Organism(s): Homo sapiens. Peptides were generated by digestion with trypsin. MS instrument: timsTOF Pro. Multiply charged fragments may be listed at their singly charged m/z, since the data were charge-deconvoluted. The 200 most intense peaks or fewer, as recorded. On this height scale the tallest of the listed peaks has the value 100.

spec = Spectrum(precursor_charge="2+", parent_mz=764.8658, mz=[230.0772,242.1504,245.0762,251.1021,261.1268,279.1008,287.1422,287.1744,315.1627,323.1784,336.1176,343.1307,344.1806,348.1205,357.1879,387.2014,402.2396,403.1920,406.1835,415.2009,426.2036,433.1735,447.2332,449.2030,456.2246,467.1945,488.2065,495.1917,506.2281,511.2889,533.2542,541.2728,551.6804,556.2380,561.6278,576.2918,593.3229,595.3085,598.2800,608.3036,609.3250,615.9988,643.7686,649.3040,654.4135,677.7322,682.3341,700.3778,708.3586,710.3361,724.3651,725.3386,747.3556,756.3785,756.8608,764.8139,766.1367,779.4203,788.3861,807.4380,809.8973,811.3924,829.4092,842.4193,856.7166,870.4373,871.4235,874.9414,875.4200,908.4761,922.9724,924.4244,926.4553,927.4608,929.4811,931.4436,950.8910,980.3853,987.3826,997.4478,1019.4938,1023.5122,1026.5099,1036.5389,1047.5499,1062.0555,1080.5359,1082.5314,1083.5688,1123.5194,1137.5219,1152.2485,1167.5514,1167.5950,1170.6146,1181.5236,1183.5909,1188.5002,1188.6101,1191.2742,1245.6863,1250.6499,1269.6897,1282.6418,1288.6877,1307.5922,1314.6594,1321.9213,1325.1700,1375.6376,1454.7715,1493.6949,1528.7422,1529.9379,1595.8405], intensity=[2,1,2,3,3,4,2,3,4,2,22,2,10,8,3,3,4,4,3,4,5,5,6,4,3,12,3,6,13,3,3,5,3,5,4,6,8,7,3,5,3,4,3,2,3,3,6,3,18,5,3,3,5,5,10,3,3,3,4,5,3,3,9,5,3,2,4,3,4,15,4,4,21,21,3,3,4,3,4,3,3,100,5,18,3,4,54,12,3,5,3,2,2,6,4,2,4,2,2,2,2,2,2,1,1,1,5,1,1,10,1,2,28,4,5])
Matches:
- YDGIGPPFSC[+57.0215]IFR: firm
PTMs: carbamidomethylation on C10
Monoisotopic mass: 1527.7180 Da
Matched intensity: 43%
Cleavages seen: 8 of 12
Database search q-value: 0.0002
Protein: Integrin alpha-11 (ITGA11, Q9UKX5)
Stretches of unproven order: Y1-D2, C10-R13
Annotated peaks: y8 1023.5122, y9 1080.5359, prec 1528.7422, b3 336.1176, y7 926.4553, y7 isotope 927.4608, b5 506.2281, y6 829.4092, y4 595.3085, y5 682.3341, b2 279.1008, y6 2+ 415.2009, b4 449.2030, a2 251.1021, b5-H2O 488.2065, y6-H2O 811.3924, y11 1250.6499